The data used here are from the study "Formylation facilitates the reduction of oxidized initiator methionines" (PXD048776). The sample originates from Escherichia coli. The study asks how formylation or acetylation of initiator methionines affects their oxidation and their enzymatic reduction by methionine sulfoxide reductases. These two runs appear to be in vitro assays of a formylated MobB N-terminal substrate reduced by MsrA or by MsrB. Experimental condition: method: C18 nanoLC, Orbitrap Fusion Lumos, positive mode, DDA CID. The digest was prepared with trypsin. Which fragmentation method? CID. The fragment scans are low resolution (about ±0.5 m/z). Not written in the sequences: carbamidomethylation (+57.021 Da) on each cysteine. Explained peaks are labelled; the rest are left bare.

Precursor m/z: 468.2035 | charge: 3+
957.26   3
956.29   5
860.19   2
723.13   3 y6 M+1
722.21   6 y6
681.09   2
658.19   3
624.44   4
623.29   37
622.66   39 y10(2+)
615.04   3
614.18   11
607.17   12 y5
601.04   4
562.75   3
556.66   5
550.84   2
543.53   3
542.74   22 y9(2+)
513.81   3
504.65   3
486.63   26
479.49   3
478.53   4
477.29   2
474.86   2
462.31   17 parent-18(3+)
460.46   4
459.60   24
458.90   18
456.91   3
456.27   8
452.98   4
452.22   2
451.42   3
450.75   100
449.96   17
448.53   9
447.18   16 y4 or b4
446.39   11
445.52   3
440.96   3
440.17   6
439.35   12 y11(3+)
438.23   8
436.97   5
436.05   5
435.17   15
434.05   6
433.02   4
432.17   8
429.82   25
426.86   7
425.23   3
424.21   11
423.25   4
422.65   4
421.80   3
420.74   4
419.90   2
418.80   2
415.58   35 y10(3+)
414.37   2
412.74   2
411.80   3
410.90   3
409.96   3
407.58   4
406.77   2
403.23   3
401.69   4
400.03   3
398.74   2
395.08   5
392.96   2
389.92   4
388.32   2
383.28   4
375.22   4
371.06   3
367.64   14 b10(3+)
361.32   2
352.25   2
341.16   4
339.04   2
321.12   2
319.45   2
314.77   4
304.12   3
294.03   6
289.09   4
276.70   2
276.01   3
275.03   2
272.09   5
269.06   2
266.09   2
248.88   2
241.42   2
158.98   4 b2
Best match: SACKPHDCGSQR [0.99]
Formula: C53H87N21O20S2; Backbone bonds with an ion: 6 of 11; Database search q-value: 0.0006; Measured neutral mass: 1401.589 Da